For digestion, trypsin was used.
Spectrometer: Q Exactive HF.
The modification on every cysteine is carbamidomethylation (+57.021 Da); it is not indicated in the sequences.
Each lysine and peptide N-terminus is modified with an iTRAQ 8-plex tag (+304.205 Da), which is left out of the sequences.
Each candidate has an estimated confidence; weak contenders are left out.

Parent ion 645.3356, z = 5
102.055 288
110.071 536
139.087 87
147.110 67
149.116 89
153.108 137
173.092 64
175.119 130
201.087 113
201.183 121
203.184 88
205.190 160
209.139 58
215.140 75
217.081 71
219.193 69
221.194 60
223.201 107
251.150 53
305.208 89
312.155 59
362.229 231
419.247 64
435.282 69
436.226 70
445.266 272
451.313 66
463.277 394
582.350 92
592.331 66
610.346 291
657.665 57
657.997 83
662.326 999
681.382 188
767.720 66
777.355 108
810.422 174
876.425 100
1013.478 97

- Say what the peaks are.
  y1 = 175.119, y3 = 436.226, y5 = 662.326, y6 = 777.355, y7 = 876.425, y8 = 1013.478, y13+++ = 657.665, b1 = 362.229, b2 = 463.277, b3 = 610.346, b4 = 681.382, b5 = 810.422, b2-H2O = 445.266, b3-H2O = 592.331, a2 = 435.282, a3 = 582.350, AE-CO internal = 173.092, AE internal = 201.087, SE internal = 217.081, LH internal = 251.150, VDP internal = 312.155, imm. E = 102.055, imm. H = 110.071, y13+++ M+1 = 657.997

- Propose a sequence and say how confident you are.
  GTFAELSELHCDKLHVDPENFR
Confidence: firm, 99%

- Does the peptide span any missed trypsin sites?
  Yes: after K13 (1 in all).